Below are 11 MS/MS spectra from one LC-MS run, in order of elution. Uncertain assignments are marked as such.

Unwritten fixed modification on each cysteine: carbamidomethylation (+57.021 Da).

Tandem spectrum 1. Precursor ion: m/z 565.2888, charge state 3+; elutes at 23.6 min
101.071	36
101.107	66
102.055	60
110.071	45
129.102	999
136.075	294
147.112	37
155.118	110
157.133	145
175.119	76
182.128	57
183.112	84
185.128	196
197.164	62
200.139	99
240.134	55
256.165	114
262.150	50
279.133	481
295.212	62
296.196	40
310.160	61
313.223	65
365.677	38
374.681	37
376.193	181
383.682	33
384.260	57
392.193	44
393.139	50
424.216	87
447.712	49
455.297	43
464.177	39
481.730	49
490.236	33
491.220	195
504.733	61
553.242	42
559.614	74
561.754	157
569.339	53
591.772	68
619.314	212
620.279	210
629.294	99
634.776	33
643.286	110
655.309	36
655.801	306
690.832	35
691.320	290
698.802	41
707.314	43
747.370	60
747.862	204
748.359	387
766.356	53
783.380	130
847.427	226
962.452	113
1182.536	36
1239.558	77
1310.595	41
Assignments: y1 +R 175.119; y2 +S 262.150; y3 +N 376.193; y4 +N[Deamidated] 491.220; y5 +K 619.314; y5^2 310.160; y6 +E 748.359; y6^2 374.681; y8 +DV 962.452; y8^2 481.730; y10 +GY 1182.536; y10^2 591.772; y11 +G 1239.558; y11^2 620.279; y12 +A 1310.595; y12^2 655.801; y13^2 +A 691.320; y14^2 +L 747.862; y15^2 +A 783.380; b2 +KA 200.139; b3 +L 313.223; b4 +A 384.260; b5 +A 455.297; b7 +GG 569.339; b9 +YD 847.427; b9^2 424.216; y6-H2O^2 365.677; b2-H2O 182.128; b2-NH3 183.112; b3-H2O 295.212; b3-NH3 296.196; a1 101.107; precursor-NH3^3 559.614; internal AL-CO 157.133; internal AL 185.128; internal ALA 256.165; internal GGYD 393.139; Imm-E 102.055; Imm-Y 136.075
Sequence: KALAAGGYDVEKN[Deamidated]NSR (prob. 98%)
Molecular formula: C71H116N22O26 | Error: +0.9 ppm | Explained intensity: 62% | Precursor neutral mass: 1692.845 Da

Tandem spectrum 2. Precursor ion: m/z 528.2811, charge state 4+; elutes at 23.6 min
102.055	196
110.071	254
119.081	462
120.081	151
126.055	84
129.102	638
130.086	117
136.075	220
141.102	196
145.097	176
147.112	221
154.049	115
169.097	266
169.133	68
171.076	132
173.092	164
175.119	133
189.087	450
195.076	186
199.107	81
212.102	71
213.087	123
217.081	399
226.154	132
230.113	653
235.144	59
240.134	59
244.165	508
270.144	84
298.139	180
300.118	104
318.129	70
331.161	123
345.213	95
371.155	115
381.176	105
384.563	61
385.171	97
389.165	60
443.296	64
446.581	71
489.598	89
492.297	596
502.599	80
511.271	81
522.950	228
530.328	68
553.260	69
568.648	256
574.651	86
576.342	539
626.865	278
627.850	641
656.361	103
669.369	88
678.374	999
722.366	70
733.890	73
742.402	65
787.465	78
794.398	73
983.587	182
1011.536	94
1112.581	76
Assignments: y1 +K 147.112; y4 +PAK 443.296; y5 +S 530.328; y7 +EK 787.465; y9 +PV 983.587; y9^2 492.297; y11^2 +PA 576.342; y11^3 384.563; y12^2 +T 626.865; y17^3 574.651; b2 +SE 217.081; b3 +T 318.129; b4 +A 389.165; y1-H2O 129.102; y1-NH3 130.086; b3-H2O 300.118; b4-H2O 371.155; a2 189.087; internal APA 240.134; internal TAP 270.144; internal PAE 298.139; Imm-E 102.055
Sequence: SETAPAETATPAPVEKSPAKK (prob. 99%)
Molecular formula: C91H152N24O33 | Error: -0.0 ppm | Explained intensity: 37% | Precursor neutral mass: 2109.095 Da

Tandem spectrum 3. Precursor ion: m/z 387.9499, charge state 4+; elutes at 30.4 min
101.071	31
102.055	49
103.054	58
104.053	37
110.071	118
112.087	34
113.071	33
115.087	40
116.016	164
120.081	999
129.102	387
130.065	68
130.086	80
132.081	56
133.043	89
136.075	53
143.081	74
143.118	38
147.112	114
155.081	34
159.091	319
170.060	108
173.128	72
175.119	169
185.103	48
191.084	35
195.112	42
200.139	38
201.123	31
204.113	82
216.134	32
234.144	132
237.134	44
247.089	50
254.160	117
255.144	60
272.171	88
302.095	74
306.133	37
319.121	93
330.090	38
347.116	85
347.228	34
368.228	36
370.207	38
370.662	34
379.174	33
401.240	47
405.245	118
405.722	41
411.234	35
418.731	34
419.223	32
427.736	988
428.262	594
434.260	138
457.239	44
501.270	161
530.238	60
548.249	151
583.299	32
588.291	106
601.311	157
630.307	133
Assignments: y1 +R 175.119; y2 +P 272.171; y5 +PMT 601.311; y7^2 +PR 427.736; y8^2 +F 501.270; b2 +KA 200.139; b5 +TSC 548.249; y2-H2O 254.160; y2-NH3 255.144; y5-H2O 583.299; y7-H2O^2 418.731; y7-NH3^2 419.223; b4-H2O 370.207; b5-H2O 530.238; b11-H2O^2 630.307; Imm-M 104.053; Imm-R-NH3 112.087; Imm-F 120.081; Imm-C(cam) 133.043
Sequence: KATSCFPRPMTPR (prob. 99%)
Molecular formula: C66H109N21O18S2 | Error: +0.3 ppm | Explained intensity: 46% | Precursor neutral mass: 1547.770 Da

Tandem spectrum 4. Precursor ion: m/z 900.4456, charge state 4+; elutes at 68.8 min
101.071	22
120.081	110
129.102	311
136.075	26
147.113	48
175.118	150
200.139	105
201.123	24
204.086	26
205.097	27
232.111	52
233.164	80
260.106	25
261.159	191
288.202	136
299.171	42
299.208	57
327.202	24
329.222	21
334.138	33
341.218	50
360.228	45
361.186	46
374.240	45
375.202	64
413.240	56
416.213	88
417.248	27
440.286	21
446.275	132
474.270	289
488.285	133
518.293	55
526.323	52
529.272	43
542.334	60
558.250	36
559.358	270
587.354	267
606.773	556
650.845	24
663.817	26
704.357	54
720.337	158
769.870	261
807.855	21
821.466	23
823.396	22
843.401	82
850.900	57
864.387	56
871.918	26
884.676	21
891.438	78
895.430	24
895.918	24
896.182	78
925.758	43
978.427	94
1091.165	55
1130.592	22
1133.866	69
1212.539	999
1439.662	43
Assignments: y1 +R 175.118; y2 +L 288.202; y3 +E 417.248; y4 +T 518.293; y6 +GE 704.357; y7 +C 864.387; y8 +N 978.427; y9^2 +H 558.250; y10 +P 1212.539; y10^2 606.773; y13 +GGI 1439.662; y13^2 720.337; y14^2 +V 769.870; y15^2 +F 843.401; b16-H2O^2 891.438; internal IF-CO 233.164; internal IF 261.159; internal VGGI 327.202; internal IFV 360.228; internal FVGG 361.186; Imm-Q 101.071; Imm-F 120.081
Sequence: EGWQKGPRSDNSKSNKIFVGGIPHNCGETELR via the M+1 peak (prob. 80%)
Precursor neutral mass: 3597.753 Da (M+1 peak)

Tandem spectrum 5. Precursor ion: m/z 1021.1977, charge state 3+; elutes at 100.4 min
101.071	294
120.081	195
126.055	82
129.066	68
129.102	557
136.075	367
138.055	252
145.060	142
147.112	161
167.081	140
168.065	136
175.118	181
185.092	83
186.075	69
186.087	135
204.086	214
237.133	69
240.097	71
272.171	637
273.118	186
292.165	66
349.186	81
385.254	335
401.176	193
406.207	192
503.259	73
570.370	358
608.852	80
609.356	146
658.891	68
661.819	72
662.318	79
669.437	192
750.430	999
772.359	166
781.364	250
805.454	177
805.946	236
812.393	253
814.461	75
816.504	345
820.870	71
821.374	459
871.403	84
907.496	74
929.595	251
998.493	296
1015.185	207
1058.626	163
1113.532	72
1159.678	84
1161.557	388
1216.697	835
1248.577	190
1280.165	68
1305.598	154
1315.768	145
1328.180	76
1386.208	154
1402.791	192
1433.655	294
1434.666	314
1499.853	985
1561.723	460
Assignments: y1 +R 175.118; y2 +P 272.171; y3 +I 385.254; y5 +GK 570.370; y6 +V 669.437; y7 +F 816.504; y8 +I 929.595; y9 +E 1058.626; y10 +T 1159.678; y11 +G 1216.697; y11^2 608.852; y12 +V 1315.768; y13 +S 1402.791; y14 +P 1499.853; y14^2 750.430; y15^2 +Q 814.461; y25^2 1328.180; b2 +KY 292.165; b3 +G 349.186; b4 +G 406.207; b5 +P 503.259; b8 +PPD 812.393; b10 +SV 998.493; b11 +Y 1161.557; b12 +S 1248.577; b13 +G 1305.598; b14 +Q 1433.655; b15 +Q 1561.723; b15^2 781.364; y15-H2O^2 805.454; y15-NH3^2 805.946; b15-H2O^2 772.359; b16-NH3^2 821.374; b27-H2O^2 1386.208; precursor-NH3^3 1015.185; internal SG 145.060; internal PS-H2O 167.081; internal PS 185.092; internal GQ 186.087; internal SGQ 273.118; internal SGQQ 401.176; Imm-Q 101.071; Imm-F 120.081; Imm-Y 136.075; y11^2 13C 609.356; b14 13C 1434.666
Sequence: KYGGPPPDSVYSGQQPSVGTEIFVGKIPR via the M+1 peak (prob. 90%)
Molecular formula: C139H214N36O42 | Explained intensity: 84% | Precursor neutral mass: 3060.571 Da (M+1 peak)

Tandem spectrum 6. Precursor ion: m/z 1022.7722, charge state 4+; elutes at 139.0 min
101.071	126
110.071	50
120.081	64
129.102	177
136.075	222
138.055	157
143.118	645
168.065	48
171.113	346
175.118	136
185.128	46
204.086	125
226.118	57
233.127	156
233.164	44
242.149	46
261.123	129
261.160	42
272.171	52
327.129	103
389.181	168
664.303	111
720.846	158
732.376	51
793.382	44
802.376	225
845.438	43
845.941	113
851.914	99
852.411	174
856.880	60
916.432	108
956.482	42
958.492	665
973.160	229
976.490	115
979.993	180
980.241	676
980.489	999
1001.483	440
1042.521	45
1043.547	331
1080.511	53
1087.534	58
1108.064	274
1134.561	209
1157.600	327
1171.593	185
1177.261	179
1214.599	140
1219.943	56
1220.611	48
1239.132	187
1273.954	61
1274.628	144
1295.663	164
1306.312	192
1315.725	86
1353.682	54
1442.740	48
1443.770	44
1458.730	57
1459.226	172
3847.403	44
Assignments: y1 +R 175.118; y2 +P 272.171; y14^2 845.438; y16^2 +PE 958.492; y18^2 +GL 1043.547; y19^2 +E 1108.064; y20^2 +V 1157.600; y21^2 +Y 1239.132; y22^2 +L 1295.663; y25^2 +PND 1458.730; y32^3 1273.954; y33^3 +P 1306.312; y33^4 979.993; b2 +AV 171.113; b10 1171.593; b17^2 1001.483; a2 143.118; internal PY-CO 233.127; internal PY 261.123; internal PND 327.129; internal PYQ 389.181; internal PYQKFE 793.382; Imm-Q 101.071; Imm-H 110.071; Imm-F 120.081; Imm-Y 136.075; y14^2 13C 845.941; y33^4 13C 980.241; y33^4 13C2 980.489; y25^2 13C 1459.226
Sequence: AVPYQKFEAHPNDLYVEGLPENIPFRSPSWYGIPR via the M+1 peak (prob. 90%)
Molecular formula: C192H276N48O52 | Explained intensity: 69% | Precursor neutral mass: 4087.060 Da (M+1 peak)

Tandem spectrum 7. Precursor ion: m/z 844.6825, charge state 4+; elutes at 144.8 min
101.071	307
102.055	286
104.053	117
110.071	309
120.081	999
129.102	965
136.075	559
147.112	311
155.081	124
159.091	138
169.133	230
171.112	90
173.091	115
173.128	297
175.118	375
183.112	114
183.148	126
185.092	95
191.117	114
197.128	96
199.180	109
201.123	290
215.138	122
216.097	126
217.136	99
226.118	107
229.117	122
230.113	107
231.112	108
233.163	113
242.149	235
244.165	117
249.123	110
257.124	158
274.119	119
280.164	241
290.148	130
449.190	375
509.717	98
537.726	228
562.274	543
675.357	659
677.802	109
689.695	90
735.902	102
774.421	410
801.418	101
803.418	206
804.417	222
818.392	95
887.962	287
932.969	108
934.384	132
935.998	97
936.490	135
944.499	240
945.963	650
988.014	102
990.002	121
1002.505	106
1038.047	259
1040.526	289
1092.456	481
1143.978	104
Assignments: y1 +R 175.118; y3 +NC 449.190; y4 +I 562.274; y5 +L 675.357; y6 +V 774.421; y15^2 887.962; y16^2 +L 944.499; b7 934.384; b9 +TG 1092.456; y16-NH3^2 935.998; b9-H2O^2 537.726; Imm-Q 101.071; Imm-E 102.055; Imm-F 120.081
Sequence: REEEEFNTGPLSVLTQSVKNNTQVLINCR (prob. 90%)
Molecular formula: C142H235N43O50S | Error: +3.6 ppm | Explained intensity: 37% | Precursor neutral mass: 3374.701 Da

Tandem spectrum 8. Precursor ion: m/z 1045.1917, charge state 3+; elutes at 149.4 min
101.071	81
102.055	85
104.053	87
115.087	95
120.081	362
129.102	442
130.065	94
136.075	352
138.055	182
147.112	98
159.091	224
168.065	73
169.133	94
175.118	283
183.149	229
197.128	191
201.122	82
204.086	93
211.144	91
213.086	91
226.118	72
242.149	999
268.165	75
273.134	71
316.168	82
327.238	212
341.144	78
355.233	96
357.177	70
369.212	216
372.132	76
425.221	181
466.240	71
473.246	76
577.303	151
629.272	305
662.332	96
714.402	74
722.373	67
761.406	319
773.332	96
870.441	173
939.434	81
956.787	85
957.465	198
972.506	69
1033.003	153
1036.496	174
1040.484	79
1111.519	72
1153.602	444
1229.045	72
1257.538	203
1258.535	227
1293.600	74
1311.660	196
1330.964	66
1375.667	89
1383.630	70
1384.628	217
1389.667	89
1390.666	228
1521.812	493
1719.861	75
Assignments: y1 +R 175.118; y3 +YQ 466.240; y7 870.441; y8 +S 957.465; y10 +PV 1153.602; y10^2 577.303; y12 +GT 1311.660; y14 +PI 1521.812; y14^2 761.406; y25^2 1389.667; b3 +AAV 242.149; b4 +I 355.233; b13 1384.628; a2 115.087; a4 327.238; internal PV-CO 169.133; internal IP-CO 183.149; internal PV 197.128; internal IP 211.144; internal PIG 268.165; internal PIGT 369.212; internal PCN 372.132; internal PPMV 425.221; Imm-Q 101.071; Imm-M 104.053; Imm-Y 136.075
Sequence: AAVIPPMVSCTPCNIPIGTPVSGYALYQR via the M+1 peak (prob. 70%); else AAVIPPMVSCTPCN[Deamidated]IPIGTPVSGYALYQR (prob. 15%)
Precursor neutral mass: 3132.553 Da (M+1 peak)

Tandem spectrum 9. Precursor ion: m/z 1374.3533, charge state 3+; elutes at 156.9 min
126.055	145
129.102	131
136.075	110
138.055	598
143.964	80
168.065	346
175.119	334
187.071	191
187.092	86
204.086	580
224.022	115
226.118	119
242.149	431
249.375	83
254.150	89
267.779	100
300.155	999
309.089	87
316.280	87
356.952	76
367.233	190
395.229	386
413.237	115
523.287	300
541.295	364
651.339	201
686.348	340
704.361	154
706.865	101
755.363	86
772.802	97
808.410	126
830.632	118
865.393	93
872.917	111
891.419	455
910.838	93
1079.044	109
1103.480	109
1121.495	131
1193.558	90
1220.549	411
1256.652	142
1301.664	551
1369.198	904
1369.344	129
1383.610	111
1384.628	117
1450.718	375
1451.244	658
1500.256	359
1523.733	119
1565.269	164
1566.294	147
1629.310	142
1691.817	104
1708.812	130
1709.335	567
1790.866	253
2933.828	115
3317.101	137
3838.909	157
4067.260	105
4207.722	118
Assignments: y1 +R 175.119; y6 891.419; y10 1301.664; y10^2 651.339; y13^2 +ANQ[Deamidated] 808.410; y14^2 +E 872.917; y21^2 1256.652; y24^2 +YPE 1451.244; y26^2 +EV 1565.269; y27^2 +Q 1629.310; y28^2 +C 1709.335; y29^2 +Y 1790.866; b2 +EG 187.071; b3 +I 300.155; b4 +L 413.237; b5 +Q 541.295; b6 +Y 704.361; b9 +CQE 1121.495; b10 +V 1220.549; b11 +Y 1383.610; y11-H2O^2 706.865; b4-H2O 395.229; b5-H2O 523.287; b6-H2O 686.348; b9-H2O 1103.480; internal LQ 242.149; Imm-Y 136.075
Sequence: EGILQYCQEVYPELQITNVVEANQ[Deamidated]PVTIQNWCKR (prob. 40%); else EGILQYCQEVYPELQITNVVEAN[Deamidated]QPVTIQNWCKR (prob. 40%); else EGILQYCQEVYPELQ[Deamidated]ITNVVEANQPVTIQNWCKR (prob. 10%)
Precursor neutral mass: 4120.038 Da

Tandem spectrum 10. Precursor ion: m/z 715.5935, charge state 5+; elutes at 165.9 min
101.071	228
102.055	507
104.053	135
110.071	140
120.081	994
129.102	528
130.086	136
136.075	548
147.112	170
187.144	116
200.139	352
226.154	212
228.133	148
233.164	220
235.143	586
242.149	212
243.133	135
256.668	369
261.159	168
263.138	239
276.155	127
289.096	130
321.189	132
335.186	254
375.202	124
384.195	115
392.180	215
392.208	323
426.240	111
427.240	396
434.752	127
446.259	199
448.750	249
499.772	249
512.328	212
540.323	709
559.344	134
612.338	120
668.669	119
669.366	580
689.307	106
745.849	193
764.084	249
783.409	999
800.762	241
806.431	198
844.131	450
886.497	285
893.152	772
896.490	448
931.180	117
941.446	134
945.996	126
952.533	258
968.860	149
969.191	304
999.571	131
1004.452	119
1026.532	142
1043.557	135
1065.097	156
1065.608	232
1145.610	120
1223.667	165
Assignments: y1 +K 147.112; y2 +E 276.155; y4 +GL 446.259; y5 +L 559.344; y8 +AQQ 886.497; y9 +I 999.571; y11 +SH 1223.667; y11^2 612.338; y17^2 952.533; y19^2 +PK 1065.097; y21^3 +QC 806.431; y22^3 +L 844.131; y23^3 +F 893.152; y25^3 +NL 968.860; b4 427.240; b5 +L 540.323; b6 +E 669.366; b6^2 335.186; b7 +N 783.409; b7^2 392.208; b8 +L 896.490; b8^2 448.750; b9 +F 1043.557; y1-H2O 129.102; y1-NH3 130.086; b2-NH3^2 120.081; b9-NH3 1026.532; a5 512.328; internal NL-CO 200.139; internal PK 226.154; internal NL 228.133; internal LF-CO 233.164; internal LQ 242.149; internal LE 243.133; internal LF 261.159; internal QC 289.096; internal NLF 375.202; Imm-Q 101.071; Imm-E 102.055; Imm-H 110.071; y25^3 13C 969.191
Sequence: VRGNLENLFLQCPKPTLQQISHIAQQLGLEK via the M+1 peak (prob. 90%)
Molecular formula: C158H262N46O46S | Explained intensity: 72% | Precursor neutral mass: 3572.931 Da (M+1 peak)

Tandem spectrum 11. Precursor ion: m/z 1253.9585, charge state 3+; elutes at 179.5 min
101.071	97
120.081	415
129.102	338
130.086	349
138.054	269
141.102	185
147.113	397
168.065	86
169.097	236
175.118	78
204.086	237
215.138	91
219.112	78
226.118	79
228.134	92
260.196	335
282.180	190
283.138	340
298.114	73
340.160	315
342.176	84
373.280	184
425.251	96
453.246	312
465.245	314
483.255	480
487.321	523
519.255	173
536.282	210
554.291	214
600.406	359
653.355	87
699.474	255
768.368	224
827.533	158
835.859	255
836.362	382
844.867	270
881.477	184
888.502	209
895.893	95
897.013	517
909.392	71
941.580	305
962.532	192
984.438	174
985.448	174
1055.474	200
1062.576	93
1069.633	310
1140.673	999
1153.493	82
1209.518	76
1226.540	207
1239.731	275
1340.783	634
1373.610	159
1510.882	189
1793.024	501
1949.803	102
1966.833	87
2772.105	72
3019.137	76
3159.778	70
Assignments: y1 +K 147.113; y2 +I 260.196; y3 +L 373.280; y4 +N 487.321; y5 +L 600.406; y6 +V 699.474; y7 +Q 827.533; y8 +N 941.580; y9 +Q 1069.633; y10 +A 1140.673; y11 +V 1239.731; y12 +T 1340.783; y14 +GL 1510.882; y17 +PAN 1793.024; y17^2 897.013; y18^2 +M 962.532; b2 +AP 169.097; b3 +I 282.180; b5 +SN 483.255; b8 +PGM 768.368; b10 +SE 984.438; b11 +A 1055.474; b13 +GN 1226.540; b14 +F 1373.610; b20 1966.833; y1-H2O 129.102; y1-NH3 130.086; y17-NH3^2 888.502; b5-H2O 465.245; b13-NH3 1209.518; b20-NH3 1949.803; a2 141.102; internal LT 215.138; internal QV 228.134; internal PAN 283.138; internal PANG 340.160; internal NQV 342.176; internal PANGL 453.246; internal PANGLT 554.291; Imm-Q 101.071; Imm-F 120.081; b10 13C 985.448
Sequence: APISNPGMSEAGNFGGNSFMPANGLTVAQNQVLNLIK via the M+1 peak (prob. 90%)
Molecular formula: C163H260N46O52S2 | Explained intensity: 79% | Precursor neutral mass: 3758.854 Da (M+1 peak)

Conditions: Taxonomy: Homo sapiens. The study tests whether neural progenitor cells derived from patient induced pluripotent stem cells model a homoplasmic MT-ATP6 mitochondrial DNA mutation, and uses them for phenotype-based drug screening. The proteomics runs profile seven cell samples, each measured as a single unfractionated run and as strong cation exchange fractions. Cleaved with trypsin. Frag. method: HCD.